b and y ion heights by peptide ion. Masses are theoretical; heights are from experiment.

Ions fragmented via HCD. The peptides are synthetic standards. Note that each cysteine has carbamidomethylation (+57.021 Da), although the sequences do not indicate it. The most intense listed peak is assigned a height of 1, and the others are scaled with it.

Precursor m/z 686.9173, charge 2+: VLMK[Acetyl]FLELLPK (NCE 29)
'147.113' '0.070' y(1)
'213.160' '0.640' b(2)
'244.166' '1.000' y(2)
'344.200' '0.050' b(3)
'357.250' '0.180' y(3)
'470.334' '0.120' y(4)
'514.306' '0.090' b(4)
'515.321' '0.170' y(8)++
'580.841' '0.440' y(9)++
'599.376' '0.150' y(5)
'637.383' '0.110' y(10)++
'661.374' '0.040' b(5)
'712.460' '0.240' y(6)
'774.458' '0.030' b(6)
'859.529' '0.600' y(7)
'903.501' '0.060' b(7)
'1016.585' '0.060' b(8)
'1029.634' '0.330' y(8)
'1129.669' '0.020' b(9)
'1160.675' '0.390' y(9)
'1273.759' '0.030' y(10)